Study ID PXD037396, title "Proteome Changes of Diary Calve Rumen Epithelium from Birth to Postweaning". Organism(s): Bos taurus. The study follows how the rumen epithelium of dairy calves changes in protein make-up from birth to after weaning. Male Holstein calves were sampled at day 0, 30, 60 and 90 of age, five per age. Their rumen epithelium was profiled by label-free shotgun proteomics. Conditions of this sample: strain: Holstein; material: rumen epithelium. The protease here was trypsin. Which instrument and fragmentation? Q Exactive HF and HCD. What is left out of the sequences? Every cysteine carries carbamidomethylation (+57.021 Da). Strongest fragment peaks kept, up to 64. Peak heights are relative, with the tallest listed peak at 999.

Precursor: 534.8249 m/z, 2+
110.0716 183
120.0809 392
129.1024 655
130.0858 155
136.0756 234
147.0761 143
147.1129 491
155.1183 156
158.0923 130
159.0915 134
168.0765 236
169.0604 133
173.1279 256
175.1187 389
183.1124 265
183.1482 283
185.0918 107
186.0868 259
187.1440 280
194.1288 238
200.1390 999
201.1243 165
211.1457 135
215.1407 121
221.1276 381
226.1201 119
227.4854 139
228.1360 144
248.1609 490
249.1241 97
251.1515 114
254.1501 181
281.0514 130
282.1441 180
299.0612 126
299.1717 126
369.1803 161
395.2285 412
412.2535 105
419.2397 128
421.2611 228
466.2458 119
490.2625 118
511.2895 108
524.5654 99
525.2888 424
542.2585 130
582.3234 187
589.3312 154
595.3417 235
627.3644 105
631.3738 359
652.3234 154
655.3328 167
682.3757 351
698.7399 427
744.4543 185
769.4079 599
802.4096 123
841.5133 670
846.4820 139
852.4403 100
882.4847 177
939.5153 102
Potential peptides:
1. NLPLTQAALK: 90%
Formula: C48H85N13O14
Intensity explained: 29%
Backbone bonds with an ion: 4 of 9
Order not fixed by the main ion series: N1-L2, T5-L9
Peak identities:
147.1129  y1
631.3738  y6
744.4543  y7
841.5133  y8
421.2611  y8++
228.1360  b2
129.1024  y1-H2O
130.0858  y1-NH3
412.2535  y8-H2O++
200.1390  a2
511.2895  int PLTQA
582.3234  int PLTQAA
Probable second peptide in the scan: QGLSSSIFTK, 2+, precursor 534.29. Ions: b2 186.0868, y2 248.1609, b3 299.1717, y3 395.2285, y5 595.3417, y6 682.3757, y7 769.4079, y9 939.5153